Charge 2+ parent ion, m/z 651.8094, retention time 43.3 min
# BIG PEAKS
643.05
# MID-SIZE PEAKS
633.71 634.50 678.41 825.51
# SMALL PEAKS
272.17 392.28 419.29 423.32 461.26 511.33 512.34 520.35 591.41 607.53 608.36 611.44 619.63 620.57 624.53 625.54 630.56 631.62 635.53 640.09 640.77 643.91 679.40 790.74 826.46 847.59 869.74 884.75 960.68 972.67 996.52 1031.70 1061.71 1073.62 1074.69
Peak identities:
- y2, 272.17
- y3, 419.29
- b4-NH3, 461.26
- y4, 520.35
- y5, 591.41
- b5-H2O, 607.53
- b5-NH3, 608.36
- b5, 625.54
- p-H2O^2+, 643.05
- y6, 678.41
- y6 13C, 679.40
- y7, 825.51
- y7 13C, 826.46
- y8, 972.67
- b9, 1031.70
- y9, 1073.62
- y9 13C, 1074.69
Matches:
1) QTTFFSATM[Oxidation]PR | firm, 99%
Elemental formula: C57H87N15O18S
Monoisotopic mass: 1301.6074 Da
Cleavages seen: 8 of 10
Organism: Clostridioides difficile
Observed mass: 1301.604 Da
Residues whose order the peaks leave open: Q1-T2, P10-R11

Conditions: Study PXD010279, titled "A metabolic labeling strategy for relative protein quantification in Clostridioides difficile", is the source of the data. The sample was taken from Clostridioides difficile 630. Cleaved with trypsin. Spectra were acquired by CID fragmentation; the instrument was LTQ Orbitrap Velos. MS2 resolution: low (0.5 m/z tolerance).